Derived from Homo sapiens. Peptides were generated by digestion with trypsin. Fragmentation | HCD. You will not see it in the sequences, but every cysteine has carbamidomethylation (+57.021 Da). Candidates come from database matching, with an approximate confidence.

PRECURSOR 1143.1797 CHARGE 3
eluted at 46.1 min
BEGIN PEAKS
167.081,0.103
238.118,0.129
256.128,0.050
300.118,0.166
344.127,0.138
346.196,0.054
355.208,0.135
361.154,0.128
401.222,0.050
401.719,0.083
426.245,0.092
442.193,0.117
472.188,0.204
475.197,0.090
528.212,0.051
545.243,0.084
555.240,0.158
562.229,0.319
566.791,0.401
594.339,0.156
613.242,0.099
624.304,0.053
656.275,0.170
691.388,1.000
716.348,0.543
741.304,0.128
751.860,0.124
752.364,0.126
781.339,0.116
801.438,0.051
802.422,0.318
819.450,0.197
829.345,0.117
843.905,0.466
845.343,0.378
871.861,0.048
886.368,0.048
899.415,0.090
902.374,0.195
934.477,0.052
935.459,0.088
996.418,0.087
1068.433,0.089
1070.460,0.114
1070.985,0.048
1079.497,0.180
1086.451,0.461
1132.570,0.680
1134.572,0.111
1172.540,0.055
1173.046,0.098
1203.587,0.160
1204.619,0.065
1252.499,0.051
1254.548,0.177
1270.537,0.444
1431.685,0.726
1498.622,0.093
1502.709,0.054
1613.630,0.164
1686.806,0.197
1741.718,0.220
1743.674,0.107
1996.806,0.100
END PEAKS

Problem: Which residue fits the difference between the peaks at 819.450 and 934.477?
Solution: A difference of 115.027 is observed; it matches aspartate (D), residue mass 115.027.

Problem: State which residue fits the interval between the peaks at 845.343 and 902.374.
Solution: The difference is 57.031, which corresponds to glycine (G), residue mass 57.021.

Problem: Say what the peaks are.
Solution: 691.388 y7 | 1431.685 y14 | 1132.570 y11 | 716.348 y14²⁺ | 843.905 y17²⁺ | 1086.451 b10 | 1270.537 b12 | 566.791 y11²⁺ | 845.343 b7 | 562.229 b4 | 802.422 y8-NH3 | 1741.718 b16 | 472.188 internal PMDQ | 819.450 y8 | 1686.806 y17 | 902.374 b8 | 1079.497 y21²⁺ | 656.275 internal PSPMDQ | 300.118 internal PSD | 555.240 internal PSAPSD | 594.339 y6 | 344.127 internal PMD | 355.208 y3 | 238.118 internal PSA-H2O | 741.304 b14-NH3²⁺ | 752.364 y15²⁺ M+1 | 751.860 y15²⁺ | 442.193 internal PTDQ | 1996.806 b19 | 613.242 internal PSDPTD | 1498.622 b14 | 426.245 y4 | 899.415 y18-NH3²⁺ | 475.197 b3 | 1068.433 b10-H2O | 401.719 y8-NH3²⁺ | 1502.709 y15 | 346.196 y7²⁺ | 624.304 y12²⁺ | 934.477 y9 | 528.212 internal PSPMD | 256.128 internal PSA | 1070.985 y21-NH3²⁺

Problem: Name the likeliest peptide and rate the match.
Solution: (ac)-M(ox)ERSPGEGPSPSPMDQPSAPSDPTDQPPAAHAK
Confidence in the match: confident, 99%
Lower-ranked matches: nothing close

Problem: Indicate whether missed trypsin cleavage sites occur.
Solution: Yes: after R3 (1 in all).